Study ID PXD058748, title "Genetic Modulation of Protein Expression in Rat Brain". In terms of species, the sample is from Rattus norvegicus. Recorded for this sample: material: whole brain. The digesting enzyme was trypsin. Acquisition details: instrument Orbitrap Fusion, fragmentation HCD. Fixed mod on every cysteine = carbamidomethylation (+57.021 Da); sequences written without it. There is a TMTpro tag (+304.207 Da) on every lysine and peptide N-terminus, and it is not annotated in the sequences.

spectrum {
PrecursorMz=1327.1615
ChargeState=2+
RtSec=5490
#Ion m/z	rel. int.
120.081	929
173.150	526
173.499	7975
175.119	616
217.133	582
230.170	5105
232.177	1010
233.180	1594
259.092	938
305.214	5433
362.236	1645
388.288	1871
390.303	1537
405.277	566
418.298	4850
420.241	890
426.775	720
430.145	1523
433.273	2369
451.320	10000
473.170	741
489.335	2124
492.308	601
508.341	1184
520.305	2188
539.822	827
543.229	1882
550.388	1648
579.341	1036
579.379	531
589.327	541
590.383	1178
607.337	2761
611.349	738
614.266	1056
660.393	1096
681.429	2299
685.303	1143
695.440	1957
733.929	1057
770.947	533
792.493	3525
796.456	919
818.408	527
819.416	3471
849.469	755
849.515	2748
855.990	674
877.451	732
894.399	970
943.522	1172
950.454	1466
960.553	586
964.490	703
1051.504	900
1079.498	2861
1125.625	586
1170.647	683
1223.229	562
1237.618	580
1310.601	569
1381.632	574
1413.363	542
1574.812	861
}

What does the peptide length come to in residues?
20 amino acid residues.

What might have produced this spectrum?
GASSPDMEPSYGGGLFDMVK
Probability correct: 99%

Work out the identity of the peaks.
120.081 → F immonium
305.214 → tag ion
362.236 → b1
405.277 → a2
433.273 → b2
451.320 → y1
473.170 → internal PDME
492.308 → a3
520.305 → b3
550.388 → y2
579.341 → a4
589.327 → b4-H2O
607.337 → b4
681.429 → y3
796.456 → y4
819.416 → b6
943.522 → y5
950.454 → b7
1051.504 → a8
1079.498 → b8
1170.647 → y8
1574.812 → y12
Further peaks fit a co-eluting peptide: LATGSDDNCAAFFEGPPFK (2+, m/z 1326.66): b2 489.335, b3 590.383, y3 695.440, y4 792.493, b6 849.469, y5 849.515, b7 964.490, y7 1125.625